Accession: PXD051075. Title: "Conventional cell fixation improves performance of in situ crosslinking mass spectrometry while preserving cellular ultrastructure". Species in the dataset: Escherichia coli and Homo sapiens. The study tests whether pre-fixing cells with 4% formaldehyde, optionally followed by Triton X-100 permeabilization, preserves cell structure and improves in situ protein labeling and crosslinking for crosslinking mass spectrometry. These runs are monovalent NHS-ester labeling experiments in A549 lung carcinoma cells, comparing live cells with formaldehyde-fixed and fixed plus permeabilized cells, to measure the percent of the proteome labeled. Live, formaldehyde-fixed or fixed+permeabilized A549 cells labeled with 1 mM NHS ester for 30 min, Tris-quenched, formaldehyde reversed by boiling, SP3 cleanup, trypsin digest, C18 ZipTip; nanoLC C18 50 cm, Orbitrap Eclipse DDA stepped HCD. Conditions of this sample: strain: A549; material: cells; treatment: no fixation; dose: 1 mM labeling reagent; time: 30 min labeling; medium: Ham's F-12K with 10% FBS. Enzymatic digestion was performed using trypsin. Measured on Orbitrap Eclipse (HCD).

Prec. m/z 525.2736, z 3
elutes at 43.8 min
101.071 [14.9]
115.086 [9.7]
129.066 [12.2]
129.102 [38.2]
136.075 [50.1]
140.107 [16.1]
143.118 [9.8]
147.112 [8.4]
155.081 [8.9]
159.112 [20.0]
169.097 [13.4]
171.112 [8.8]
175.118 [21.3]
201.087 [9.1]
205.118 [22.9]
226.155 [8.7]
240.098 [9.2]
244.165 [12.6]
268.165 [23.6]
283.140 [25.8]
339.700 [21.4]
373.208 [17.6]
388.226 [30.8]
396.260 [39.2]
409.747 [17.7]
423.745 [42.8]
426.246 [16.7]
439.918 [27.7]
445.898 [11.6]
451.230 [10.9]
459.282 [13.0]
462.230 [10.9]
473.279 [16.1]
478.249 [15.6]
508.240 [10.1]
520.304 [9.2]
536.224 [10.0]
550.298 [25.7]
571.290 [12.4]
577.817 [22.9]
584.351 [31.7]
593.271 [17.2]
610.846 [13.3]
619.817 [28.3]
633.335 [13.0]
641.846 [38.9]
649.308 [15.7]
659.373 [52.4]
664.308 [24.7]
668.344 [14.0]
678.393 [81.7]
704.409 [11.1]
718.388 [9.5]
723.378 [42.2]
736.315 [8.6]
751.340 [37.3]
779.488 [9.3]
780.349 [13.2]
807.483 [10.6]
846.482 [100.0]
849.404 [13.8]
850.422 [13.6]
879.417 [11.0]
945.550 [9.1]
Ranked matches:
  GAYQDRDK(+56.03)PAQIR, 85%
Modifications: propionylation on K8
Elemental formula: C67H108N22O22
Calculated mass: 1572.8009 Da
Precursor error: -1.2 ppm
Explained intensity: 19%
Backbone bonds with an ion: 6 of 12
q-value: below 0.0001
Measured neutral mass: 1572.799 Da
Ion assignments:
- y1, 175.118
- y5, 584.351
- y8^2+, 520.304
- y9^2+, 577.817
- y10^2+, 641.846
- y11^2+, 723.378
- b2, 129.066
- y10-NH3^2+, 633.335
- a2, 101.071
- Imm-Y, 136.075